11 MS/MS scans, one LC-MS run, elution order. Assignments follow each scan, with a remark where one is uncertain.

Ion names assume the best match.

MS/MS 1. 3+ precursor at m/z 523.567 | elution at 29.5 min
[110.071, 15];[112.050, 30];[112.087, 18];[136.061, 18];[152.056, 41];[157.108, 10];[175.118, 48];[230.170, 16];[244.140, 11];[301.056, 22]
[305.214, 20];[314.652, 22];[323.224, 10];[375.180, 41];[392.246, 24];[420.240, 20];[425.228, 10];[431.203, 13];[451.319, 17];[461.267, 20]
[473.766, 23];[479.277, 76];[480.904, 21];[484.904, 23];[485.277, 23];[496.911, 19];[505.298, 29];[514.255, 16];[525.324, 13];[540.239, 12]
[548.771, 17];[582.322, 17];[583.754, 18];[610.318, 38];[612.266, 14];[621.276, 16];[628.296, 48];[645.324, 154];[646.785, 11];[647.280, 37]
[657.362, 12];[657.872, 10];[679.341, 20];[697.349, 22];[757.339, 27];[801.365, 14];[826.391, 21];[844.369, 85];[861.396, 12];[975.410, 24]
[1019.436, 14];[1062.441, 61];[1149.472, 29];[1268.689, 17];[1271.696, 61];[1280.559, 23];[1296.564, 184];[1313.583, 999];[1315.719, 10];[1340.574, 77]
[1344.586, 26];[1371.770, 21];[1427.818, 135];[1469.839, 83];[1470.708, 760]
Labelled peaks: 175.12 is y1+ +R; 392.25 is b1+ +[TMTpro]-S; 479.28 is b2+ +S; 610.32 is b3+ +M; 697.35 is b4+ +S; 826.39 is b5+ +E; 548.77 is b7++ +NR; 157.11 is y1-H2O+; 244.14 is y2-H3PO4+; 375.18 is y3-H3PO4+; 645.32 is y5-H3PO4+; 861.40 is y7-H3PO4+; 431.20 is y7-H3PO4++; 540.24 is y9-H3PO4++; 461.27 is b2-H2O+; 679.34 is b4-H2O+; 582.32 is a3+; 112.09 is imm. R-NH3; 305.21 is tag ion
Top candidate: [TMTpro]-SSMSENRMS[Phospho]R
Conf.: 0.90
Modified residues: a TMTpro tag on the N-terminus and phosphorylation on S9
Calculated monoisotopic mass: 1567.6809 Da
Bond coverage: 7 of 9
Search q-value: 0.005

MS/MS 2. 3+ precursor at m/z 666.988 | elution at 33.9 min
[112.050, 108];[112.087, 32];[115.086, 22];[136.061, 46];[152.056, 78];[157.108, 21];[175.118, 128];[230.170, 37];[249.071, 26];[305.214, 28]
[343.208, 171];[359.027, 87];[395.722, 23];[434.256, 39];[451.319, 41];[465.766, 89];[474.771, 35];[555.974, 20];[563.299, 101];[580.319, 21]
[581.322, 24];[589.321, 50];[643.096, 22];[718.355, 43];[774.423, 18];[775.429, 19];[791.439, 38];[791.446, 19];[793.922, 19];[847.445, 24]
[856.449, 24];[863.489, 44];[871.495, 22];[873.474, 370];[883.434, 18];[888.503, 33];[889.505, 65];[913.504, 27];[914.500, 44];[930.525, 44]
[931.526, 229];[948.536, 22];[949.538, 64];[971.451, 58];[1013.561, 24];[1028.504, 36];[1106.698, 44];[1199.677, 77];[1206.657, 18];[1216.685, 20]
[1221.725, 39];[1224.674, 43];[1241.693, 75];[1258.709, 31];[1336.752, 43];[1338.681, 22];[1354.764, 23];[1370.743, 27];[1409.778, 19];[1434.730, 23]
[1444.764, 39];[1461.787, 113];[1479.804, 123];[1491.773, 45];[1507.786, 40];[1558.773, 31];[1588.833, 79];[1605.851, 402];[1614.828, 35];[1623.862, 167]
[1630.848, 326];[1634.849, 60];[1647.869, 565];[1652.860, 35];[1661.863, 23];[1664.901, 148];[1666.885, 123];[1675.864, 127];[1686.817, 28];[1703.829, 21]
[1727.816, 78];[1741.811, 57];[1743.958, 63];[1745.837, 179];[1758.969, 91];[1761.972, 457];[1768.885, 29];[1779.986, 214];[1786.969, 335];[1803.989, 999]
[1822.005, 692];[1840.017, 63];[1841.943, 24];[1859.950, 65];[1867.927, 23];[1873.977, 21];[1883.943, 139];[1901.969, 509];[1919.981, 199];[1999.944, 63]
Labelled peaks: 175.12 is y1+ +R; 343.21 is y3+ +PA; 1028.50 is y9+; 434.26 is b1+ +[TMTpro]-E; 563.30 is b2+ +E; 395.72 is b4++ +AR; 971.45 is b5+ +T[Phospho]; 157.11 is y1-H2O+; 580.32 is y6-H3PO4+; 930.53 is y9-H3PO4+; 465.77 is y9-H3PO4++; 1338.68 is y12-H3PO4+; 873.47 is b5-H3PO4+; 1558.77 is b11-H3PO4+; 112.09 is imm. R-NH3; 305.21 is tag ion
Top candidate: [TMTpro]-EEART[Phospho]PPRPAS[Phospho]PAR
Conf.: 0.90
Modified residues: a TMTpro tag on the N-terminus, phosphorylation on T5 and phosphorylation on S11
Calculated monoisotopic mass: 1997.9410 Da
Bond coverage: 6 of 13
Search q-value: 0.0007

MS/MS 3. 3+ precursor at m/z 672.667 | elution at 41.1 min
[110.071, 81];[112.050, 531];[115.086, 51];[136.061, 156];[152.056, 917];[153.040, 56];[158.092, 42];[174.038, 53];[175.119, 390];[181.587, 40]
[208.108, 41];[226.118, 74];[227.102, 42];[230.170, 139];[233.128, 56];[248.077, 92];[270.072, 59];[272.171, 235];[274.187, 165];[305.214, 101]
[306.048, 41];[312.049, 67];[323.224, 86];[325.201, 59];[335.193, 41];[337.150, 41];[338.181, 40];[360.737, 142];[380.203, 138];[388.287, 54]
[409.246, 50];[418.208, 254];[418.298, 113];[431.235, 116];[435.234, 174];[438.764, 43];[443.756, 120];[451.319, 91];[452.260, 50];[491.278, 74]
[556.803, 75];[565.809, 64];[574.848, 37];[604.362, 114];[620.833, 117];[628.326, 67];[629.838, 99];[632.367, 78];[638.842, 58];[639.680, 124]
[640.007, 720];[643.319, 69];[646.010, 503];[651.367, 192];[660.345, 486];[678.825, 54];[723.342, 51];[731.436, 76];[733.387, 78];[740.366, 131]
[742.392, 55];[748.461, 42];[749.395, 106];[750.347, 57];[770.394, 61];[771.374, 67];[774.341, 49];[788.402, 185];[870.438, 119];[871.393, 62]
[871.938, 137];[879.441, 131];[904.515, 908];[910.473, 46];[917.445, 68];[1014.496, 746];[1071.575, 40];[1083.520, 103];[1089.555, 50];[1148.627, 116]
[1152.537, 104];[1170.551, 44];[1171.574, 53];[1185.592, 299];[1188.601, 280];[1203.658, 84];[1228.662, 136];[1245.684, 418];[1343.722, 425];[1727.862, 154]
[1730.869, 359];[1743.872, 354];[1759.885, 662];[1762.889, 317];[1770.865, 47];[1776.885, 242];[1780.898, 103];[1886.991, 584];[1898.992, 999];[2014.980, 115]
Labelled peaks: 175.12 is y1+ +R; 338.18 is y2+ +Y; 435.23 is y3+ +P; 660.35 is y5+ +PQ; 788.40 is y6+ +Q; 917.45 is y7+ +E; 1014.50 is y8+ +P; 325.20 is b3++ +[TMTpro]-RTS; 748.46 is b4+ +V; 678.83 is b9++; 158.09 is y1-NH3+; 418.21 is y3-NH3+; 643.32 is y5-NH3+; 771.37 is y6-NH3+; 1083.52 is y9-H2O+; 1170.55 is y10-H3PO4+; 632.37 is b3-NH3+; 731.44 is b4-NH3+; 409.25 is b5-H3PO4++; 904.52 is b6-H3PO4+; 565.81 is b8-H3PO4++; 629.84 is b9-H3PO4++; 742.39 is b11-H3PO4++; 640.01 is parent-H3PO4+++; 305.21 is tag ion
Top candidate: [TMTpro]-RTSVS[Phospho]SPEQPQPYR
Conf.: 0.55
Runners-up: [TMTpro]-RTSVSS[Phospho]PEQPQPYR [0.40]
Localization is not certain.

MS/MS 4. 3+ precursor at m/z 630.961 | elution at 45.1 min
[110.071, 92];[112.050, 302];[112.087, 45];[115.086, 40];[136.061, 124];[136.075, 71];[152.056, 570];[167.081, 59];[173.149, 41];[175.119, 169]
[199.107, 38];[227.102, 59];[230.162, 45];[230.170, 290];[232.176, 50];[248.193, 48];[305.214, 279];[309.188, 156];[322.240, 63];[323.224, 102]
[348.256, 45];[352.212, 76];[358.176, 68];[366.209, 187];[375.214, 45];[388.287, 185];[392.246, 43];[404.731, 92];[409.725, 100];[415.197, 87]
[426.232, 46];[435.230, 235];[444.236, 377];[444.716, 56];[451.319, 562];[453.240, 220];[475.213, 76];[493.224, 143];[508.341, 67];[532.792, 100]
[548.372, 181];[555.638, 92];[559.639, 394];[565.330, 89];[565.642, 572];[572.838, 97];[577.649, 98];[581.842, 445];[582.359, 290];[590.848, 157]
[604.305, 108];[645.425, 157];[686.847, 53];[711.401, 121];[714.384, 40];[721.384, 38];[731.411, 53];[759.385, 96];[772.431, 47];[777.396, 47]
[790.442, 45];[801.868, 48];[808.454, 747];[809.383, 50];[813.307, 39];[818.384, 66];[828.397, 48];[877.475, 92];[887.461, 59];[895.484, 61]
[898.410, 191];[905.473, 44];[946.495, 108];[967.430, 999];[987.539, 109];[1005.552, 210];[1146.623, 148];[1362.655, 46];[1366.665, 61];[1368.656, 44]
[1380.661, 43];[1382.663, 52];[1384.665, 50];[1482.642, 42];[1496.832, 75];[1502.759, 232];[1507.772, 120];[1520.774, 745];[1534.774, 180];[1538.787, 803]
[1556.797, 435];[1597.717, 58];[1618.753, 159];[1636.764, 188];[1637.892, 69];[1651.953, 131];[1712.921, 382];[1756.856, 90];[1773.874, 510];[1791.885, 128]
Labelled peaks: 451.32 is y1+ +K[TMTpro]; 582.36 is y2+ +M; 711.40 is y3+ +E; 808.45 is y4+ +P; 404.73 is y4++; 392.25 is b1+ +[TMTpro]-S; 358.18 is b3++ +RS[Phospho]; 415.20 is b4++ +N; 565.33 is y2-NH3+; 790.44 is y4-H2O+; 877.48 is y5-H3PO4+; 309.19 is b3-H3PO4++; 731.41 is b4-H3PO4+; 366.21 is b4-H3PO4++; 898.41 is b5-H2O+; 409.73 is b5-H3PO4++; 493.22 is b6-H3PO4++; 112.09 is imm. R-NH3; 305.21 is tag ion
Top candidate: [TMTpro]-SRS[Phospho]NSS[Phospho]PEMK[TMTpro]
Conf.: 0.75
Runners-up: [TMTpro]-SRS[Phospho]NS[Phospho]SPEMK[TMTpro] [0.20]
Localization is not certain.

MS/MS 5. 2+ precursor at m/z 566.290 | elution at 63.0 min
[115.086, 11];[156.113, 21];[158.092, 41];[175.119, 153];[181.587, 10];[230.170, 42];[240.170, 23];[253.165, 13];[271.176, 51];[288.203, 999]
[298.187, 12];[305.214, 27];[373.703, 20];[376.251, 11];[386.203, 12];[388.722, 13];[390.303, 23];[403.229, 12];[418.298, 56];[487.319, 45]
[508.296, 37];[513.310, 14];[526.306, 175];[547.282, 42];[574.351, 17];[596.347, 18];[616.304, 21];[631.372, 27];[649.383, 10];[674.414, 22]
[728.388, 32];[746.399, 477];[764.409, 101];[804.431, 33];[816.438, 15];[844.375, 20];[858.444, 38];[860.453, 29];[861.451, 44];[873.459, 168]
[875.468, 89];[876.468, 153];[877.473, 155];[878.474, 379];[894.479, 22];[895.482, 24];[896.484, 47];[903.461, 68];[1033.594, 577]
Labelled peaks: 175.12 is y1+ +R; 288.20 is y2+ +L; 403.23 is y3+ +D; 547.28 is y5+ +SG; 418.30 is b1+ +[TMTpro]-L; 844.38 is b5+; 158.09 is y1-NH3+; 271.18 is y2-NH3+; 386.20 is y3-NH3+; 616.30 is y6-H3PO4+; 487.32 is b2-H3PO4+; 574.35 is b3-H3PO4+; 631.37 is b4-H3PO4+; 746.40 is b5-H3PO4+; 390.30 is a1+; 305.21 is tag ion
Top candidate: [TMTpro]-LS[Phospho]SGDLR
Conf.: 0.98
Modified residues: a TMTpro tag on the N-terminus and phosphorylation on S2
Calculated monoisotopic mass: 1130.5657 Da
Bond coverage: 5 of 6
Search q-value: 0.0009

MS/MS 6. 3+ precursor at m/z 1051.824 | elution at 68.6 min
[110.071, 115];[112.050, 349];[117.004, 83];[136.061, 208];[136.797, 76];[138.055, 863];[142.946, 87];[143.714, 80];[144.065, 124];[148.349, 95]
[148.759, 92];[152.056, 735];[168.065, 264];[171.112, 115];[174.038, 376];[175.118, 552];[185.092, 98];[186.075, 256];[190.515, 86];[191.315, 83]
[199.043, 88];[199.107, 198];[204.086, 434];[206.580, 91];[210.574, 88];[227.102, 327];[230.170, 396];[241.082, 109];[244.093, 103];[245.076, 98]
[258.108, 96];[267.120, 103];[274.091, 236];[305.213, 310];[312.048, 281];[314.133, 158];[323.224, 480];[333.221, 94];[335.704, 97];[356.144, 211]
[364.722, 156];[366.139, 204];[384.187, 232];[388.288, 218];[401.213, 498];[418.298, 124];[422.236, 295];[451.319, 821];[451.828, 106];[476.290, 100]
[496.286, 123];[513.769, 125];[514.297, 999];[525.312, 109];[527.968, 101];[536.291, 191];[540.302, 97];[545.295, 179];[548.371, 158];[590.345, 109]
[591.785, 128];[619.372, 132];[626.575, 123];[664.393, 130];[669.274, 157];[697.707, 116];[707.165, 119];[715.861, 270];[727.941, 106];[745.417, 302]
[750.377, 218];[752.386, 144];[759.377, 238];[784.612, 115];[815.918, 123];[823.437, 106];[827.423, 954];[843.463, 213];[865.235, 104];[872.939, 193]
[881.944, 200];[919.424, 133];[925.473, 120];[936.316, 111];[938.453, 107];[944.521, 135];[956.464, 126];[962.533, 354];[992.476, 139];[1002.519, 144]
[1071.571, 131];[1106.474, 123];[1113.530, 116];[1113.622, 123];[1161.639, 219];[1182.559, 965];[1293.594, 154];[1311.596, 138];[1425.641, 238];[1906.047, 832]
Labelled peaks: 175.12 is y1+ +R; 401.21 is y3+ +PE; 514.30 is y4+ +I; 827.42 is y7+ +PTD; 956.46 is y8+ +E; 1182.56 is y10+ +PE; 591.79 is y10++; 1311.60 is y11+ +E; 1425.64 is y12+ +N; 384.19 is y3-NH3+; 496.29 is y4-H2O+; 938.45 is y8-H2O+; 1293.59 is y11-H2O+; 364.72 is b4-H3PO4++; 843.46 is b5-H3PO4+; 422.24 is b5-H3PO4++; 1071.57 is b7-H3PO4+; 536.29 is b7-H3PO4++; 715.86 is b11-H3PO4++; 759.38 is b12-H3PO4++; 815.92 is b13-H3PO4++; 872.94 is b14-H3PO4++; 314.13 is int. PTD; 356.14 is int. EPE; 669.27 is int. PEEPTD; 305.21 is tag ion
Top candidate: [TMTpro]-RTPS[Phospho]DLDSTGNSLNEPEEPTDIPER
Conf.: 0.65
Runners-up: [TMTpro]-RT[Phospho]PSDLDSTGNSLNEPEEPTDIPER [0.35]
Localization is not certain.

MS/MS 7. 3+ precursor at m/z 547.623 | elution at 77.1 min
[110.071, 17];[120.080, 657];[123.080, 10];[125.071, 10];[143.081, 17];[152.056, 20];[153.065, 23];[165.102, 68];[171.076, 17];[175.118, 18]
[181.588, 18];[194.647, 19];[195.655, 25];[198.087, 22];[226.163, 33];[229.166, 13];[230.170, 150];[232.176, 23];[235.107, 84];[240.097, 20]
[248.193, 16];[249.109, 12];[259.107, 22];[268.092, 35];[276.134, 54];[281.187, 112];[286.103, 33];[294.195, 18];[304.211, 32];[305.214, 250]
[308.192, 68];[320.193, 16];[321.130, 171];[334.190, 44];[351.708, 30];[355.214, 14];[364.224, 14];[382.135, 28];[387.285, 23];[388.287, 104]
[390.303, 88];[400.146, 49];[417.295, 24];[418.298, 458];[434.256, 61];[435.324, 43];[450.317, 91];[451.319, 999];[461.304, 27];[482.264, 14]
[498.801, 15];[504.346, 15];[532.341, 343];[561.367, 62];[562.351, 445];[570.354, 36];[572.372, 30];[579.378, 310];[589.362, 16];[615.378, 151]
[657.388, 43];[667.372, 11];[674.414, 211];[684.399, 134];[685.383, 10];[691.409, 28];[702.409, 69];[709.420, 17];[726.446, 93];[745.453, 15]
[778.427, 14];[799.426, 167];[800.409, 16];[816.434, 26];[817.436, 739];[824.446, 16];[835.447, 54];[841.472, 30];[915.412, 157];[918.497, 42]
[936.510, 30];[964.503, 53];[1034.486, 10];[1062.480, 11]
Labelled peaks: 451.32 is y1+ +K[TMTpro]; 226.16 is y1++; 579.38 is y2+ +Q; 726.45 is y3+ +F; 841.47 is y4+ +D; 418.30 is b1+ +[TMTpro]-L; 532.34 is b2+ +N; 915.41 is b5+ +T[Phospho]SD; 1062.48 is b6+ +F; 561.37 is y2-H2O+; 562.35 is y2-NH3+; 709.42 is y3-NH3+; 355.21 is y3-NH3++; 824.45 is y4-NH3+; 615.38 is b3-H3PO4+; 702.41 is b4-H3PO4+; 817.44 is b5-H3PO4+; 964.50 is b6-H3PO4+; 390.30 is a1+; 504.35 is a2+; 1034.49 is a6+; 276.13 is int. FQ; 120.08 is imm. F; 305.21 is tag ion
Top candidate: [TMTpro]-LNT[Phospho]SDFQK[TMTpro]
Conf.: 0.95
Runners-up: [TMTpro]-LNTS[Phospho]DFQK[TMTpro] [0.05]
Localization is not certain.
Modified residues: a TMTpro tag on the N-terminus, phosphorylation on T3 and a TMTpro tag on K8
Calculated monoisotopic mass: 1639.8468 Da
Bond coverage: 6 of 7

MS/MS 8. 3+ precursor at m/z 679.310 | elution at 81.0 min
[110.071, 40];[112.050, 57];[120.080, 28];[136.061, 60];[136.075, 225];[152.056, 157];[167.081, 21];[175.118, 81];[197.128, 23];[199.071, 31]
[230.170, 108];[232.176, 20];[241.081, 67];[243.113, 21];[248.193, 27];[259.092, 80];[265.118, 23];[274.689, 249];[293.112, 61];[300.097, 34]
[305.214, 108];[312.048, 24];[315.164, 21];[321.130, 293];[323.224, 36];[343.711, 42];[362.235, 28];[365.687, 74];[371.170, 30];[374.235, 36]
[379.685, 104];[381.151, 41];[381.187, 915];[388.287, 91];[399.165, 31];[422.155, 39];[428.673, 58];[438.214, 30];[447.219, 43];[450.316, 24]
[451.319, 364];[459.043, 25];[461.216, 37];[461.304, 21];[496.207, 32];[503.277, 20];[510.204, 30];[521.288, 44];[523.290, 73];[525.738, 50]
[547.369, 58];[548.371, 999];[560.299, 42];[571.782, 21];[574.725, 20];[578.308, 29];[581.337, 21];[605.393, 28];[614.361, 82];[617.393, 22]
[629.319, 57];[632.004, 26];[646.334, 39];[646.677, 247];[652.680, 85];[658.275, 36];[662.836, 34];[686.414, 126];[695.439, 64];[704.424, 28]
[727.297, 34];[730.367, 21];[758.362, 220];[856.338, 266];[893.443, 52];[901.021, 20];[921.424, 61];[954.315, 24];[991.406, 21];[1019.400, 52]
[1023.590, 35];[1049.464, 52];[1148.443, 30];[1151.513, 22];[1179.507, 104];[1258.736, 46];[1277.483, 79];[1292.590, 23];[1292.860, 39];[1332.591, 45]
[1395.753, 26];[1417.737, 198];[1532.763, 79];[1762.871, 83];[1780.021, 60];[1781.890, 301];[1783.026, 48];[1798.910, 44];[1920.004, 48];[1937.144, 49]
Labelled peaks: 451.32 is y1+ +K[TMTpro]; 548.37 is y2+ +P; 274.69 is y2++; 658.28 is b3+ +[TMTpro]-S[Phospho]EG; 954.32 is b5+ +S[Phospho]E; 503.28 is b2-H3PO4+; 560.30 is b3-H3PO4+; 727.30 is b4-H3PO4+; 856.34 is b5-H3PO4+; 1019.40 is b6-H3PO4+; 1148.44 is b7-H3PO4+; 1277.48 is b8-H3PO4+; 422.16 is int. EYE; 136.08 is imm. Y; 305.21 is tag ion
Top candidate: [TMTpro]-S[Phospho]EGS[Phospho]EYEEIPK[TMTpro]
Conf.: 0.99
Modified residues: a TMTpro tag on the N-terminus, phosphorylation on S1, phosphorylation on S4 and a TMTpro tag on K11
Calculated monoisotopic mass: 2034.9085 Da
Bond coverage: 4 of 10

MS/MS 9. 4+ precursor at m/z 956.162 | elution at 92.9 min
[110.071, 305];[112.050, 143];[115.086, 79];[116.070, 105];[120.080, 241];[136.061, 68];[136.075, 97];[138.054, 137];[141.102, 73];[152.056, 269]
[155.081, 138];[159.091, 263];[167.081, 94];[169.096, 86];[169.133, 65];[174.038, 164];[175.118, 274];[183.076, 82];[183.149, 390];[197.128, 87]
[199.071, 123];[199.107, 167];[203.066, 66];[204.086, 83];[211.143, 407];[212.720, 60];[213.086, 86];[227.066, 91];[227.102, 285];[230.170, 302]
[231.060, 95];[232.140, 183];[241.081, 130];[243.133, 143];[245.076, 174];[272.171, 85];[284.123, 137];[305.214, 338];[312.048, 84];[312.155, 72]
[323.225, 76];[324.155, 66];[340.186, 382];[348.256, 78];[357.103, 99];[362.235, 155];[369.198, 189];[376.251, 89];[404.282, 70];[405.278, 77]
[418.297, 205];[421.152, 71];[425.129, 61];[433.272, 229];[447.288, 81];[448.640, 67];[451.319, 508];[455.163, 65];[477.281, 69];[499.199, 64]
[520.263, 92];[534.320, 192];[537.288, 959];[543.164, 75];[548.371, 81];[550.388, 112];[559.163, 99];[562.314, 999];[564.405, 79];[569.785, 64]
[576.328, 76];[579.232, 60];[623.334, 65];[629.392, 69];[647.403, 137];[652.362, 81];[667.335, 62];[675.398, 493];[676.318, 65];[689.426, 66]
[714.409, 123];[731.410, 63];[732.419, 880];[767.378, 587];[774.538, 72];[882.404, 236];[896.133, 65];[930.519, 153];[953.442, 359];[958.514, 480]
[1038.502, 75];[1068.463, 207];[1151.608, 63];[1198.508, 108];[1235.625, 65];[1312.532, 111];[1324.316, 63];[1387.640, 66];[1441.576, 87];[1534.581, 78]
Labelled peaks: 175.12 is y1+ +R; 232.14 is y2+ +G; 369.20 is y3+ +H; 537.29 is y5+ +PA; 767.38 is y7+ +TE; 882.40 is y8+ +D; 953.44 is y9+ +A; 1068.46 is y10+ +D; 1312.53 is y12+ +DE; 1441.58 is y13+ +E; 362.24 is b1+ +[TMTpro]-G; 433.27 is b2+ +A; 562.31 is b3+ +E; 675.40 is b4+ +L; 732.42 is b5+ +G; 958.51 is b7+ +PE; 520.26 is y5-NH3+; 714.41 is b5-H2O+; 405.28 is a2+; 534.32 is a3+; 647.40 is a4+; 930.52 is a7+; 141.10 is int. PA-CO; 155.08 is int. GP; 169.10 is int. PA; 183.15 is int. PL-CO; 199.11 is int. PE-CO; 203.07 is int. DS; 211.14 is int. PL; 227.07 is int. ED-H2O; 227.10 is int. PE; 231.06 is int. DD; 243.13 is int. EL; 245.08 is int. ED; 284.12 is int. GPE; 324.16 is int. PEP; 340.19 is int. EPL; 110.07 is imm. H; 159.09 is imm. W; 305.21 is tag ion
Top candidate: [TMTpro]-GAELGPEPLELS[Phospho]DSGDDAGWEDEDADTEPAHGR
Conf.: 0.60
Runners-up: [TMTpro]-GAELGPEPLELSDS[Phospho]GDDAGWEDEDADTEPAHGR [0.40]
Localization is not certain.

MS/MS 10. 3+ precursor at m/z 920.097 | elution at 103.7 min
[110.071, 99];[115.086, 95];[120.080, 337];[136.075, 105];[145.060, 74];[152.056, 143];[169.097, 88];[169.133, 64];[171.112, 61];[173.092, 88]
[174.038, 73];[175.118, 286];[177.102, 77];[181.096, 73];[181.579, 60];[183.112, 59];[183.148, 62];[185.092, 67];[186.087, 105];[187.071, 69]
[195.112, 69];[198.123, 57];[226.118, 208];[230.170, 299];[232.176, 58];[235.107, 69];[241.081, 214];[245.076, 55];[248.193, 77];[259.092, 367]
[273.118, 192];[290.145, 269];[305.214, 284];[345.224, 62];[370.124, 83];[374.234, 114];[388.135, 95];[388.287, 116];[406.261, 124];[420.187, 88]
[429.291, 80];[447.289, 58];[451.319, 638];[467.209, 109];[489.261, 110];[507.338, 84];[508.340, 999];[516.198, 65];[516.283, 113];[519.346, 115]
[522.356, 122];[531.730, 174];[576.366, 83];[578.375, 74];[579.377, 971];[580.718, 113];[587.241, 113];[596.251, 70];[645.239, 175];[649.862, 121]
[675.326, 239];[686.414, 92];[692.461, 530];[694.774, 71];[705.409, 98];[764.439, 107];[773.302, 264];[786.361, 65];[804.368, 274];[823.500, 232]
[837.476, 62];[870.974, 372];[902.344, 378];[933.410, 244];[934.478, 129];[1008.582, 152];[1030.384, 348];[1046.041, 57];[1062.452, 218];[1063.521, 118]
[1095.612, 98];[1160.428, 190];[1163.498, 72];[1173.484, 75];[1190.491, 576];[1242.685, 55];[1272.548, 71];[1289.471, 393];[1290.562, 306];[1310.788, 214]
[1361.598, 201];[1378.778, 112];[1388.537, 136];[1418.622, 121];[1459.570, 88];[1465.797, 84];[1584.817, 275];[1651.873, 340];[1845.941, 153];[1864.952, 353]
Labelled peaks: 451.32 is y1+ +K[TMTpro]; 508.34 is y2+ +G; 579.38 is y3+ +A; 692.46 is y4+ +L; 823.50 is y5+ +M; 1008.58 is y7+ +GQ; 1095.61 is y8+ +S; 1242.69 is y9+ +F; 587.24 is b2+ +[TMTpro]-S[Phospho]D; 773.30 is b4+ +GE; 902.34 is b5+ +E; 1160.43 is b7+ +EE; 1289.47 is b8+ +E; 1388.54 is b9+ +V; 1459.57 is b10+ +A; 489.26 is b2-H3PO4+; 675.33 is b4-H3PO4+; 804.37 is b5-H3PO4+; 933.41 is b6-H3PO4+; 1062.45 is b7-H3PO4+; 1290.56 is b9-H3PO4+; 1361.60 is b10-H3PO4+; 1418.62 is b11-H3PO4+; 145.06 is int. SG; 171.11 is int. VA; 186.09 is int. GQ; 187.07 is int. GE; 235.11 is int. FS; 241.08 is int. EE-H2O; 259.09 is int. EE; 273.12 is int. SGQ; 370.12 is int. EEE-H2O; 388.14 is int. EEE; 420.19 is int. FSGQ; 120.08 is imm. F; 305.21 is tag ion
Top candidate: [TMTpro]-S[Phospho]DGEEEEEVAGFSGQMLAGK[TMTpro]
Conf.: 0.99
Modified residues: a TMTpro tag on the N-terminus, phosphorylation on S1 and a TMTpro tag on K20
Calculated monoisotopic mass: 2757.2702 Da
Bond coverage: 15 of 19
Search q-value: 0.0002

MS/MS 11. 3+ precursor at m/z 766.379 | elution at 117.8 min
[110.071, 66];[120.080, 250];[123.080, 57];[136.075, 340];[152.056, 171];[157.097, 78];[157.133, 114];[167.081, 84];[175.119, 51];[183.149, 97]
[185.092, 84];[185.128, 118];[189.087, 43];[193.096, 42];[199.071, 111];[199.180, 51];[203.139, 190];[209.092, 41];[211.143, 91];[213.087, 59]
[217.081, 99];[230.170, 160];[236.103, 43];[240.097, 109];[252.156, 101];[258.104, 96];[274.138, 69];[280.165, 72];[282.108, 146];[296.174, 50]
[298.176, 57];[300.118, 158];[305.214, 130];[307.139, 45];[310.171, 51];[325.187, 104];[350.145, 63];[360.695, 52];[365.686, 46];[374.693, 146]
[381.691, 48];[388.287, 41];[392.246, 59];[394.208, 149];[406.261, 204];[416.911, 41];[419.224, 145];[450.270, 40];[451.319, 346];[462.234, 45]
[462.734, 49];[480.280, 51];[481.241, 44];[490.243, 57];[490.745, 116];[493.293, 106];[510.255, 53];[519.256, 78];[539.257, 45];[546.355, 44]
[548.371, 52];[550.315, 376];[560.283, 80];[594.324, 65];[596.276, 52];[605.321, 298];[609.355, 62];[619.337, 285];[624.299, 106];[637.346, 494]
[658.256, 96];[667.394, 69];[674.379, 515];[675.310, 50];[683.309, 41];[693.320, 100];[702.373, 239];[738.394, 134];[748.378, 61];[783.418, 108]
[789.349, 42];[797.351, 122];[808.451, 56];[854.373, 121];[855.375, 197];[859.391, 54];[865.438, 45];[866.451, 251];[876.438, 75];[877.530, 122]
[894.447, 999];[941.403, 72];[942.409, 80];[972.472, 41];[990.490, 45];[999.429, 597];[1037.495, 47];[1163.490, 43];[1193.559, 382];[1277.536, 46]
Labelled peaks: 203.14 is y2+ +AL; 406.26 is b1+ +[TMTpro]-T; 493.29 is b2+ +S; 550.32 is b3+ +G; 637.35 is b4+ +S; 894.45 is b6+ +EQ; 1193.56 is b9+ +PSD; 185.13 is y2-H2O+; 990.49 is y9-NH3+; 619.34 is b4-H2O+; 748.38 is b5-H2O+; 876.44 is b6-H2O+; 609.36 is a4+; 866.45 is a6+; 280.17 is int. PSL-H2O; 282.11 is int. PSD-H2O; 298.18 is int. PSL; 300.12 is int. PSD; 325.19 is int. PLN; 510.26 is int. PSDPL; 624.30 is int. PSDPLN; 305.21 is tag ion
Top candidate: [TMTpro]-TSGSEQPSDPLNS[Phospho]PSLLAL
Conf.: 0.50
Runners-up: [TMTpro]-TSGSEQPS[Phospho]DPLNSPSLLAL [0.20]; [TMTpro]-TSGSEQPSDPLNSPS[Phospho]LLAL [0.10]; [TMTpro]-TSGSEQPSDPNLS[Phospho]PSLLAL [0.05]

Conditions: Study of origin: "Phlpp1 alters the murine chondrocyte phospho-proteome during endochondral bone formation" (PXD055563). The sample was obtained from Mus musculus. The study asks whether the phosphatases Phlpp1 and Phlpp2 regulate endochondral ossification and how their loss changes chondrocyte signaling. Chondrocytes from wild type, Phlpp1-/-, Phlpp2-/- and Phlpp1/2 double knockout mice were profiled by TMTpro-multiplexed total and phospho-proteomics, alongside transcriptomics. Experimental condition: material: chondrocytes; extract: phosphopeptide enriched (Fe-NTA); fraction: 01. Digested with trypsin. Acquisition instrument: Orbitrap Fusion Lumos.